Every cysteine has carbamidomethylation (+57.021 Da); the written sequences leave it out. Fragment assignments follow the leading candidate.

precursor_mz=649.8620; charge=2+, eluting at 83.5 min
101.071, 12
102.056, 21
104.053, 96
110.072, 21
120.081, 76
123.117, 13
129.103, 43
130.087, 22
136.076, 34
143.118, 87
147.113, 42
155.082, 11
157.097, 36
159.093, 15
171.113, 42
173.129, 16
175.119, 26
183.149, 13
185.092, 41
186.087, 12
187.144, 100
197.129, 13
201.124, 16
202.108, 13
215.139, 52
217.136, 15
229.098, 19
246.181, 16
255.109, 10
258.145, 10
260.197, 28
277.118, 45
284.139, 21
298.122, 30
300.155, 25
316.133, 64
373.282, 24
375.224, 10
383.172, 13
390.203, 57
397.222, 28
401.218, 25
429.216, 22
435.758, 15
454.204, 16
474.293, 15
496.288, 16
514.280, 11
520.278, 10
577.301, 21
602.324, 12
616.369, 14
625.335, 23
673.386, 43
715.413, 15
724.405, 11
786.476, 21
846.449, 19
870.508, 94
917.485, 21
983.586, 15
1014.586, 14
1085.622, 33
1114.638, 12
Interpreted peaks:
ion	m/z
imm E	102.056
imm M	104.053
y1-H2O	129.103
y1-NH3	130.087
y1	147.113
a2	157.097
imm W	159.093
b2	185.092
y2	246.181
b3-H2O	298.122
b3	316.133
y3	375.224
int(LPW)	397.222
b4	429.216
y7²⁺	435.758
y4	474.293
int(PWIVE)	625.335
int(PWIVEV)	724.405
y7	870.508
y8	983.586
y9	1114.638
Candidates:
#1 SPMLPWIVEVK, probability 0.99
Mods: none
Elemental formula: C62H99N13O15S
Calculated monoisotopic mass: 1297.7104 Da
Mass error: -0.8 ppm
Bond coverage: 7 of 10
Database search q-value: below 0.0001
Protein match: Methionine aminopeptidase (Esi_0044_0017, D8LNA6)
Observed mass: 1297.709 Da
Residues the ladder does not order: S1-P2, P5-I7
Looks chimeric with: TIADLLGPLTGTK [z=2] - b2 215.139, y6 616.369, y7 673.386, y8 786.476, y10 1014.586, y11 1085.622

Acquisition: organism=Ectocarpus siliculosus. The sample: strain: Ec32; material: histones from isolated nuclei; extract: acid-extracted histones, SDS-PAGE gel band, protease digest. Peptides were produced with trypsin as the protease. Instrument: Q Exactive HF-X, HCD.